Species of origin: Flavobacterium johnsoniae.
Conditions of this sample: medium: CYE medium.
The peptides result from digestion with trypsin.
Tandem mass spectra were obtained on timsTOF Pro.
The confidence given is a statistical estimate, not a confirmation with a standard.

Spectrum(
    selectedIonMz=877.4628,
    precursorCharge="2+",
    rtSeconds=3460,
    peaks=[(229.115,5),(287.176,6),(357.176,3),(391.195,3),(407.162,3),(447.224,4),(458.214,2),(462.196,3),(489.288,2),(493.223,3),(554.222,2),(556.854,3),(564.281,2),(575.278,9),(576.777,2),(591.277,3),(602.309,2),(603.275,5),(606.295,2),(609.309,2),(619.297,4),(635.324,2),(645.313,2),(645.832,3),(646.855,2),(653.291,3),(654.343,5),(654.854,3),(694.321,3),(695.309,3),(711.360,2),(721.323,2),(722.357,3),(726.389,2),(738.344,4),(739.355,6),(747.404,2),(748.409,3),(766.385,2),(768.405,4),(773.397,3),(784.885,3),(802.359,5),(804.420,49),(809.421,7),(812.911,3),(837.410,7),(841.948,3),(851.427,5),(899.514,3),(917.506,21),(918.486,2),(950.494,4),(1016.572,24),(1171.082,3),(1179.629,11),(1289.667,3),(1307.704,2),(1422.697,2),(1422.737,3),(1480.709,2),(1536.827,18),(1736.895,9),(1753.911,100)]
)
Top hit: AFLDQYVIGQDQTKK, 0.99
Calculated monoisotopic mass: 1752.9046 Da
Error: +3.6 ppm
Backbone bonds with an ion: 9 of 14
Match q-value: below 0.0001
Labelled peaks: 357.18 is internal-LDQ, 391.20 is internal-QYV, 447.22 is b4, 575.28 is b5, 602.31 is y5-NH3, 645.83 is y11-NH3^2, 654.34 is y11^2, 721.32 is b6-NH3, 738.34 is b6, 747.40 is y6, 768.41 is y13^2, 804.42 is y7, 809.42 is a7, 837.41 is b7, 841.95 is y14^2, 917.51 is y8, 950.49 is b8, 1016.57 is y9, 1179.63 is y10, 1289.67 is y11-H2O, 1307.70 is y11, 1422.74 is y12, 1753.91 is p